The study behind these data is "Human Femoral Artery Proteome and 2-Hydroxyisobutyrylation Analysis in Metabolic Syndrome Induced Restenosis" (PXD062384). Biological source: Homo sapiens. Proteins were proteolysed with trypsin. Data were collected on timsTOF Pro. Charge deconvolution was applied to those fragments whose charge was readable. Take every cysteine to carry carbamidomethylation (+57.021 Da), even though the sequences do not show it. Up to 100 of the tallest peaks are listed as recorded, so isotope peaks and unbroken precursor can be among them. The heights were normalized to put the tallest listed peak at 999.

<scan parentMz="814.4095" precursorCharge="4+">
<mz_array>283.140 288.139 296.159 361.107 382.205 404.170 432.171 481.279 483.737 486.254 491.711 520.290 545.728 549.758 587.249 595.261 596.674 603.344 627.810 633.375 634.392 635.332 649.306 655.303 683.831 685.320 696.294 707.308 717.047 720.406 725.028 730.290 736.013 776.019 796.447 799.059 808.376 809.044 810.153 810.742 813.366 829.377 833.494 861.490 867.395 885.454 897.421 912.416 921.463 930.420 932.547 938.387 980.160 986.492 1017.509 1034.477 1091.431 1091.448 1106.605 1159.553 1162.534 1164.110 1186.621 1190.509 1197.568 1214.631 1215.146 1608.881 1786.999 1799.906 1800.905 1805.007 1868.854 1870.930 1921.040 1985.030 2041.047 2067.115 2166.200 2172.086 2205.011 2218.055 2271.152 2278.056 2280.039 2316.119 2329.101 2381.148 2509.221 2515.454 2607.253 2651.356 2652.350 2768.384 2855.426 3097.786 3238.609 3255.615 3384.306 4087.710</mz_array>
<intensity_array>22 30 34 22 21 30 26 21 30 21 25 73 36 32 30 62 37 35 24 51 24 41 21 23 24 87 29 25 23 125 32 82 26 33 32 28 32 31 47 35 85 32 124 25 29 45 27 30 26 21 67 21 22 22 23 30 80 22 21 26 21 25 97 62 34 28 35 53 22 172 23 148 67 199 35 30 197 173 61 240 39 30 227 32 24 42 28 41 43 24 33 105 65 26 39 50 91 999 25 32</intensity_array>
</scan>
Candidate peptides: {"GIQTSDPN[+0.9840]AVVMGLAPEHFHYQILNQAFR": 0.50}
Peak identities: int(VMG) (288.139), b4-18 (382.205), int(QTSD) (432.171), y5 (635.332), precursor-17^4 (810.153), y7 (861.490), b9-18 (867.395), b22^2 (1197.568), y14 (1799.906), y14 iso1 (1800.905), y15 (1870.930), y17 (2041.047), y18 (2172.086), y19 (2271.152), y24 (2768.384), y25 (2855.426)